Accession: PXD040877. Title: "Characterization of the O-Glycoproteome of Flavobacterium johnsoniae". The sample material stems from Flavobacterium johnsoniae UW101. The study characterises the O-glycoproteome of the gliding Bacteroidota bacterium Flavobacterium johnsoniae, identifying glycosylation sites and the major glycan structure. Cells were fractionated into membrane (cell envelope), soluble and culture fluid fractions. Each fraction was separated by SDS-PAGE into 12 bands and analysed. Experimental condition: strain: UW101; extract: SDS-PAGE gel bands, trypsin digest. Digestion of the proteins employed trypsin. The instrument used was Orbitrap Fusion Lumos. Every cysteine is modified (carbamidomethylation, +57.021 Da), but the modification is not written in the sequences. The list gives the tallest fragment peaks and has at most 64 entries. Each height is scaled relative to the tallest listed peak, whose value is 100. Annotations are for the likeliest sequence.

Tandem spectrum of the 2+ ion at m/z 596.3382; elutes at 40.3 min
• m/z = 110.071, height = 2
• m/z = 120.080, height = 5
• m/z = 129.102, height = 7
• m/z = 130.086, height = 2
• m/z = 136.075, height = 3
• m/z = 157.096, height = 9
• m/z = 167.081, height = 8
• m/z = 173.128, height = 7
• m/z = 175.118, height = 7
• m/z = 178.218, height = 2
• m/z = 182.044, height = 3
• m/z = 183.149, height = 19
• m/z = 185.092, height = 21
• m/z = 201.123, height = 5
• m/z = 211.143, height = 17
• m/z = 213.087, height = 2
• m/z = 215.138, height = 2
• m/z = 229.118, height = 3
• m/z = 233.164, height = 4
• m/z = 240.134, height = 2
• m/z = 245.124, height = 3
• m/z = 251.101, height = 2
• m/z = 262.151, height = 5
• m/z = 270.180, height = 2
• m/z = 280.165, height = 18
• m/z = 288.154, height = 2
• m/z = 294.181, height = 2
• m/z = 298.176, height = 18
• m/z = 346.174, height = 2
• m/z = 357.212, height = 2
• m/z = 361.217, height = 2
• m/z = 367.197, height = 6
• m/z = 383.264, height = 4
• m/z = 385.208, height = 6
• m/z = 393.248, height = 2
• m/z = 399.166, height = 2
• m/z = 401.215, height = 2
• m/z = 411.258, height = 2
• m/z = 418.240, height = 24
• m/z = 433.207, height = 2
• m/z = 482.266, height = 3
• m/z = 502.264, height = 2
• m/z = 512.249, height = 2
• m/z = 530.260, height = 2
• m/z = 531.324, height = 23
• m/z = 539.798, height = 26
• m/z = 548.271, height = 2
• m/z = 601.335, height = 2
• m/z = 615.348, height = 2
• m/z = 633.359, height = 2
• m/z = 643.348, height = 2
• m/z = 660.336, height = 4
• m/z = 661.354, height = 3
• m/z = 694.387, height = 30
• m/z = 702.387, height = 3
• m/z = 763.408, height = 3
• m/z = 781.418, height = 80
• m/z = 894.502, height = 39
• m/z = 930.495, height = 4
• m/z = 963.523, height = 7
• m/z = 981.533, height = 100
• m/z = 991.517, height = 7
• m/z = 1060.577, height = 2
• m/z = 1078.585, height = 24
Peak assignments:
y1 +R: 175.118
y2 +S: 262.151
y3 +V: 361.217
y4 +G: 418.240
y5 +I: 531.324
y6 +Y: 694.387
y7 +S: 781.418
y8 +L: 894.502
y9 +S: 981.533
y10 +P: 1078.585
y10²⁺: 539.798
b2 +LP: 211.143
b3 +S: 298.176
b4 +L: 411.258
b6 +SY: 661.354
y2-NH3: 245.124
y4-NH3: 401.215
y7-H2O: 763.408
y9-H2O: 963.523
y9-H2O²⁺: 482.266
y10-H2O: 1060.577
b3-H2O: 280.165
b4-H2O: 393.248
b6-H2O: 643.348
a2: 183.149
a3: 270.180
a4: 383.264
a6: 633.359
internal GV-CO: 129.102
internal GV: 157.096
internal PS-H2O: 167.081
internal SL-CO: 173.128
internal PS: 185.092
internal SL: 201.123
internal SY: 251.101
internal SLS: 288.154
internal IGVS: 357.212
internal PSLS: 385.208
internal PSLSY: 548.271
imm Y: 136.075
Match: LPSLSYIGVSR [99%]
Calculated mass: 1190.6659 Da
Bond coverage: 10 of 10
Source protein: OmpA/MotB domain protein (Fjoh_0697, A5FM39)
Protein positions: 67-77
Neutral mass: 1190.662 Da
Cleavage: one end was not made by the enzyme